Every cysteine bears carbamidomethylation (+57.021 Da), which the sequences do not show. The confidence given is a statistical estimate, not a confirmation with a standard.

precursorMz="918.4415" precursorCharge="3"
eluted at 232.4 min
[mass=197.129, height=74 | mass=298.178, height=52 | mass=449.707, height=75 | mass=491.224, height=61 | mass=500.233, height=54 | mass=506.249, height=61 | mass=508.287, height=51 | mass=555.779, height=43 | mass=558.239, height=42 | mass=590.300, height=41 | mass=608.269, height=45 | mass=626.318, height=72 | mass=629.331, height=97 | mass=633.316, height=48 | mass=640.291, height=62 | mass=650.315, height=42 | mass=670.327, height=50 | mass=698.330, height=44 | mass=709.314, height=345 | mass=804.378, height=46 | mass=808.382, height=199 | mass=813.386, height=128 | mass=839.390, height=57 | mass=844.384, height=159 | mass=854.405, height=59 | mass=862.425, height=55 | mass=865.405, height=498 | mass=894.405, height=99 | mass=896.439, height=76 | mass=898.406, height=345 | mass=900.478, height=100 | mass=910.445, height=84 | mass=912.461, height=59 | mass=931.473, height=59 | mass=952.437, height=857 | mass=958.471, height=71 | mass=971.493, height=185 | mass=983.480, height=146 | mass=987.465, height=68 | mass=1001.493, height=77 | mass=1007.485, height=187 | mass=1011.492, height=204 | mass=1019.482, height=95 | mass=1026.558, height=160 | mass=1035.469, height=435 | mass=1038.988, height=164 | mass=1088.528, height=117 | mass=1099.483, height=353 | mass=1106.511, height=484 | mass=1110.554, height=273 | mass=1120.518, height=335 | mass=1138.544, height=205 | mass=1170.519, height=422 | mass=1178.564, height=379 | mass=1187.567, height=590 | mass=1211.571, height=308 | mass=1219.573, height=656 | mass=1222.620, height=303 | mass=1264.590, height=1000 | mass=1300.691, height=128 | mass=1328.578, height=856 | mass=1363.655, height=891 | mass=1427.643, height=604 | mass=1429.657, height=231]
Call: LTTPTYGDLNHLVSAAM[+15.9949]SGVTCCLR
Chance of being right: 99%
Mods: oxidation on M17
Formula: C115H189N33O39S3
Mass error: +1.6 ppm
Share of listed intensity explained: 57%
Bond coverage: 12 of 24
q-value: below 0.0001
Neutral mass: 2752.303 Da
Order not fixed by the main ion series: L1-T3, P4-T5, G7-L12, S14-A15, C22-R25
What each peak is:
m/z 197.129: b2-H2O
m/z 298.178: b3-H2O
m/z 608.269: y4
m/z 709.314: y5
m/z 808.382: y6
m/z 813.386: y22(3+)
m/z 865.405: y7
m/z 952.437: y8
m/z 1035.469: y9-CH4SO
m/z 1038.988: y19(2+)
m/z 1088.528: y20-CH4SO(2+)
m/z 1099.483: y9
m/z 1106.511: y10-CH4SO
m/z 1120.518: y20(2+)
m/z 1170.519: y10
m/z 1187.567: y22-CH4SO(2+)
m/z 1219.573: y22(2+)
m/z 1328.578: y12
m/z 1363.655: y13-CH4SO
m/z 1427.643: y13

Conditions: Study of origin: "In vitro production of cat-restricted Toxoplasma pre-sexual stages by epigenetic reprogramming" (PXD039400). The study covers Homo sapiens and Toxoplasma gondii RH. Sample details: strain: RH AP2XII-1 mAID / AP2XI-2 mAID; material: infected human foreskin fibroblast cells; genotype: AP2XII-1 and AP2XI-2 conditional double knockdown (auxin-inducible degron); treatment: indole-3-acetic acid (AP2 depletion); time: 48 h; medium: DMEM with 10% fetal bovine serum. Digestion enzyme: trypsin. Instrument | Q Exactive HF.